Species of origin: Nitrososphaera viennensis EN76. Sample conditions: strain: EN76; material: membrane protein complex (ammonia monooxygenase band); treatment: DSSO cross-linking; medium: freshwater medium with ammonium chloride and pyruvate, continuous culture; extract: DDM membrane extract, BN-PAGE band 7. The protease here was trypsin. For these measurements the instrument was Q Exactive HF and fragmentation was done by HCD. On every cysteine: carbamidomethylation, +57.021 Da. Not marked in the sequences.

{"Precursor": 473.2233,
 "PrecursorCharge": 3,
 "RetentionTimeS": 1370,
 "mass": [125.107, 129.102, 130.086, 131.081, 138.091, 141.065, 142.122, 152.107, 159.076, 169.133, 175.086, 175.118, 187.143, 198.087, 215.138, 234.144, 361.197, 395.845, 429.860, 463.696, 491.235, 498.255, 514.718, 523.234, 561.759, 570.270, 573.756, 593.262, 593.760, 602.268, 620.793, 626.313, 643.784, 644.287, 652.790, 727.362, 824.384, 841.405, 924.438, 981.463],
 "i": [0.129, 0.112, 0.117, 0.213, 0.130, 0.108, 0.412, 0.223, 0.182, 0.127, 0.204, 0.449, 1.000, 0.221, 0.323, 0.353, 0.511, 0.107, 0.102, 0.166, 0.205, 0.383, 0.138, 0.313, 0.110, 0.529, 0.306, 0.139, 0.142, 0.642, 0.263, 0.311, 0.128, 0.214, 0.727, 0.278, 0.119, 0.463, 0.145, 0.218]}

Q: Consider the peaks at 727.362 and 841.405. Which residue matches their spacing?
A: For a gap of 114.043, the match is asparagine (N), with residue mass 114.043.

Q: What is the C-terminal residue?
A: R = arginine.

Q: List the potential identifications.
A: LTGTGM(+15.99)NTQHWR [very high, 99%]

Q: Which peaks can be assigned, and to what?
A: 175.118: y1; 361.197: y2; 498.255: y3; 626.313: y4; 727.362: y5; 841.405: y6; 523.234: y8++; 573.756: y9++; 602.268: y10++; 652.790: y11++; 215.138: b2; 824.384: y6-NH3; 924.438: y7-CH4SO; 981.463: y8-CH4SO; 491.235: y8-CH4SO++; 514.718: y8-NH3++; 570.270: y10-CH4SO++; 593.262: y10-H2O++; 620.793: y11-CH4SO++; 643.784: y11-H2O++; 187.143: a2; 131.081: internal TG-CO; 141.065: internal TG-H2O; 159.076: internal TG; 593.760: y10-H2O++ iso1

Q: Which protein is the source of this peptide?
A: Nitroreductase-like protein (NVIE_006360, A0A060HMN9), residues 35 to 46.

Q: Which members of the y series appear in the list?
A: y1, y2, y3, y4, y5, y6, y8, y9, y10 and y11.

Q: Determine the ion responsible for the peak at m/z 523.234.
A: m/z 523.234 is y8++: the last 8 residues (GMNTQHWR), charge 2+.